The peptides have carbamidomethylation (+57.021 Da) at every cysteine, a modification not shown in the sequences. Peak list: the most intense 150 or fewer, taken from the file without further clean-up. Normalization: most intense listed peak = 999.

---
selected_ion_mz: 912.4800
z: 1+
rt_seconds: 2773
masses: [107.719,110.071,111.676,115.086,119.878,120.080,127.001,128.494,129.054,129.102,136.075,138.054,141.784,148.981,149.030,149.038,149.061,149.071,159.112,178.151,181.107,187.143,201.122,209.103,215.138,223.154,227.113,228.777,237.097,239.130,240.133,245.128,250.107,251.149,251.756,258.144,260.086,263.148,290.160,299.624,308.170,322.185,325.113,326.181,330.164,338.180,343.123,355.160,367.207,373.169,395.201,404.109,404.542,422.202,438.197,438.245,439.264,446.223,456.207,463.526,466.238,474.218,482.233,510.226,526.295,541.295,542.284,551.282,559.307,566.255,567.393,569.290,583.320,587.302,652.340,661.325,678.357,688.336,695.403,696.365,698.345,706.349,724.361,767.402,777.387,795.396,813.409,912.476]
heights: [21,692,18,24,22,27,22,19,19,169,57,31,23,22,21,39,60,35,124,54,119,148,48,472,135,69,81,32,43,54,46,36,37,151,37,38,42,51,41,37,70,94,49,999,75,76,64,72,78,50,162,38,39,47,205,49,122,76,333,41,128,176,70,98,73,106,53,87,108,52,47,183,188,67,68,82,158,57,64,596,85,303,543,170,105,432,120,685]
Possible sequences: {"TLDGSLHAV": "99%"}
Calculated mass: 911.4712 Da | Mass error: +1.6 ppm | Intensity explained: 71% | From protein: Serine/threonine-protein kinase/endoribonuclease IRE1 (ERN1, O75460) | Protein positions: 37-45 | Neutral mass: 911.473 Da | Order taken from the database: T1-L2
Fragment ions: 326.181 is y3; 439.264 is y4; 526.295 is y5; 583.320 is y6; 698.345 is y7; 215.138 is b2; 330.164 is b3; 474.218 is b5; 587.302 is b6; 724.361 is b7; 795.396 is b8; 308.170 is y3-H2O; 456.207 is b5-H2O; 569.290 is b6-H2O; 706.349 is b7-H2O; 777.387 is b8-H2O; 187.143 is a2; 446.223 is a5; 559.307 is a6; 696.365 is a7; 767.402 is a8; 912.476 is precursor; 181.107 is int(HA-CO); 201.122 is int(SL); 209.103 is int(HA); 223.154 is int(LH-CO); 240.133 is int(GSL-H2O); 251.149 is int(LH); 258.144 is int(GSL); 260.086 is int(DGS); 322.185 is int(LHA); 338.180 is int(SLH); 373.169 is int(LDGS); 395.201 is int(GSLH); 110.071 is H immonium

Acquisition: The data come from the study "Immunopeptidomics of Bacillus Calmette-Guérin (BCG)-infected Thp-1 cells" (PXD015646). Conditions of this sample: organism: Homo sapiens infected with Mycobacterium bovis BCG; strain: THP-1; material: macrophage-like cells (PMA-differentiated); treatment: infection with BCG-GFP; extract: HLA class I-bound peptides (W6/32 immunoprecipitation); fraction: pooled even HPLC fractions. Digestion: none; peptides measured without protease treatment. What were the spectra measured on? Orbitrap Fusion Lumos.